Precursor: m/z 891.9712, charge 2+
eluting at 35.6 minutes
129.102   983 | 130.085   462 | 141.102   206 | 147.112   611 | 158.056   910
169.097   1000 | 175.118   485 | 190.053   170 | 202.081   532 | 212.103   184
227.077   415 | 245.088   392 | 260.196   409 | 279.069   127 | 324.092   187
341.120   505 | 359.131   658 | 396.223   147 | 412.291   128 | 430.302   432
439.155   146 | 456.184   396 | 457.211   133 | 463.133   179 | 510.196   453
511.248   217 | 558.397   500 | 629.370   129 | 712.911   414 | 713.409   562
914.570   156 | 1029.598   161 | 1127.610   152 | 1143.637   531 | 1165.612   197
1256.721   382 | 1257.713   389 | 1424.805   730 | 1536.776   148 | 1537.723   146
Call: [+43.0058]-NSNPALNDNLEKGLLK
Estimated confidence: confident
Theoretical neutral mass: 1781.9272 Da | Matched intensity: 84% | Bond coverage: 12 of 15 | From protein: Chloride intracellular channel protein 1 (CLIC1, O00299)
Explained peaks: 169.097 is int PA, 129.102 is y1-H2O+, 158.056 is b1+, 1424.805 is y13+, 359.131 is b3+, 147.112 is y1+, 713.409 is y13++ 13C, 202.081 is int SN, 1143.637 is y10+, 341.120 is b3-H2O+, 558.397 is y5+, 130.085 is y1-NH3+, 510.196 is b5-NH3+, 430.302 is y4+, 227.077 is b2-H2O+, 712.911 is y13++, 260.196 is y2+, 456.184 is b4+, 245.088 is b2+, 1256.721 is y11+, 511.248 is int PALND, 141.102 is int PA-CO, 212.103 is int NP, 1029.598 is y9+, 914.570 is y8+, 396.223 is int NPAL, 439.155 is b4-NH3+, 412.291 is y4-H2O+

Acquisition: Sample origin: Homo sapiens. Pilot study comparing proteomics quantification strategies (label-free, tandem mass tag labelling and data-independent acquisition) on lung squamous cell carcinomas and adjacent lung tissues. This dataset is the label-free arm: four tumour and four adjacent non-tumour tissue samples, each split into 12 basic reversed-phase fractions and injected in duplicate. Recorded for this sample: material: lung tissue; clinical group: lung squamous cell carcinoma tumor; method: label-free LC-MS/MS, Q Exactive, basic reversed-phase fractionation; fraction: bRPLC fraction 01. The peptides result from digestion with trypsin. Fragmentation technique: HCD.